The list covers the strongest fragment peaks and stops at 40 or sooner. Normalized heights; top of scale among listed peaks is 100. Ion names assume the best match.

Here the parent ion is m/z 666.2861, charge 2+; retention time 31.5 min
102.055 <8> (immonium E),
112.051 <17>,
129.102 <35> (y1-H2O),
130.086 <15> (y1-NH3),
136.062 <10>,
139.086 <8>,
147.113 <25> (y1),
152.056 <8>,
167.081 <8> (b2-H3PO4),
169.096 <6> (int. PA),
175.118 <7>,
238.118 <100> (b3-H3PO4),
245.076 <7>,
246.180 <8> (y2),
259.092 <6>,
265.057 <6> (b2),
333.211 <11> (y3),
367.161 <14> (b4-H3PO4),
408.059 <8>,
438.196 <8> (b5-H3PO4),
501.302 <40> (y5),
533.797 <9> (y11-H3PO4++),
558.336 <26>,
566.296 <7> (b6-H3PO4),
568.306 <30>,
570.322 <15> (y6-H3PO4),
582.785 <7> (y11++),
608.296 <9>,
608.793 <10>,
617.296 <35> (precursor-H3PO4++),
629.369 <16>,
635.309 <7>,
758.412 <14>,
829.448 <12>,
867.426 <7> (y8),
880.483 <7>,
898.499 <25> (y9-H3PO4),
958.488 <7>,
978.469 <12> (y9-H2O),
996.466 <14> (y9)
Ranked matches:
1) S(ph)PAEAKS(ph)PASVK, 0.99
Elemental formula: C50H88N14O24P2
Calculated mass: 1330.5571 Da
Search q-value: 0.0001
From protein: Neurofilament heavy polypeptide (Nefh, P16884)
Organism: Rattus norvegicus
Measured neutral mass: 1330.558 Da
Residues whose order the peaks leave open: A5-S7, P8-A9

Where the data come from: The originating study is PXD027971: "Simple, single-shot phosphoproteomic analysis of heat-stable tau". The study covers Macaca mulatta and Rattus norvegicus. Proteins were subjected to digestion with trypsin. The mass spectrometer was Q Exactive.